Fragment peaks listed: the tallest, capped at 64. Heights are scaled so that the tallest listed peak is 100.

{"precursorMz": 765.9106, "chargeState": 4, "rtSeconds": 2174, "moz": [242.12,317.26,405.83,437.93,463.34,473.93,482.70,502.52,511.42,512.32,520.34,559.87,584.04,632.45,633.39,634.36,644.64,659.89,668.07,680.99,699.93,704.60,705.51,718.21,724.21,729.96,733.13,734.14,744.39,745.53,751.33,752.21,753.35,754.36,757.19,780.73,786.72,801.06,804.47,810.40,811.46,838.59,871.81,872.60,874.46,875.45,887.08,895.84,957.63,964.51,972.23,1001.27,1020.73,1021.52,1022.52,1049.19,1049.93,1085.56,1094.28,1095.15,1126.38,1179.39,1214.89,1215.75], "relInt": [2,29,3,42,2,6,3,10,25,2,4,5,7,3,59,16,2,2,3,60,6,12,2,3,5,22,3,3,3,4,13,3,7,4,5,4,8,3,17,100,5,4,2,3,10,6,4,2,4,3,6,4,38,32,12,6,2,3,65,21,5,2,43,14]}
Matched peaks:
- 810.40: b7
- 1094.28: b20++
- 680.99: y17+++
- 633.39: y4
- 1214.89: b23++
- 437.93: y7++
- 1020.73: y17++
- 317.26: y4++
- 511.42: b10++
- 634.36: y4 iso1
- 751.33: y20+++
- 704.60: y5
- 874.46: y7
- 502.52: y8++
- 753.35: b6
- 1049.19: y18++
- 875.45: y7 iso1
- 972.23: y16++
- 811.46: b7 iso1
- 520.34: y3
- 957.63: b17++
- 838.59: y13++
- 754.36: b6 iso1
- 964.51: b9
- 744.39: y6-NH3
- 705.51: y5 iso1
- 463.34: y2
- 659.89: y12++
Candidates:
1. [+229.1629]-GPSGPQGPGGPP[+15.9949]GPK[+229.1629]GNSGEP[+15.9949]GAP[+15.9949]GSK[+229.1629] [moderate]

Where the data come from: Organism(s): Homo sapiens. The protease used was trypsin. MS/MS on Orbitrap Fusion Lumos, fragmentation by CID. Fragment masses are of low resolution, good to about 0.5 m/z.